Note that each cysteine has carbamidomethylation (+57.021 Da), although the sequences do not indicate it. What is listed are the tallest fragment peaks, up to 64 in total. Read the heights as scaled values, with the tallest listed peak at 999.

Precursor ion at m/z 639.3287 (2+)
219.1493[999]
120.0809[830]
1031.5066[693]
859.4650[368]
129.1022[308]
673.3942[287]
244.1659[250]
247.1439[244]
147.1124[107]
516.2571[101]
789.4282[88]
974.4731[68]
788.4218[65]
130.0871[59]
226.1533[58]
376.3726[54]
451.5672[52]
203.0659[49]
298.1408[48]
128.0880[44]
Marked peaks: 219.15 -> a2, 120.08 -> Imm-F, 1031.51 -> y9, 859.47 -> y7, 129.10 -> y1-H2O, 673.39 -> y5, 247.14 -> b2, 147.11 -> y1, 516.26 -> y9++, 974.47 -> y8, 788.42 -> y6, 130.09 -> y1-NH3
Candidate peptides:
1) FVGDADLERQK | 99%
Modified residues: none; Monoisotopic mass: 1276.6412 Da; Share of listed intensity explained: 87%; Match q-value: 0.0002; Organism: Homo sapiens

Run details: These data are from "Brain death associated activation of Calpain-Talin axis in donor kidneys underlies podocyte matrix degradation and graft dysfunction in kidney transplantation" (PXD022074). Organism(s): Homo sapiens. Recorded for this sample: run type: fraction series; material: kidney cortex biopsy, pooled; fraction: gel slice 07. The proteins underwent trypsin digestion. MS/MS acquired on Q Exactive HF.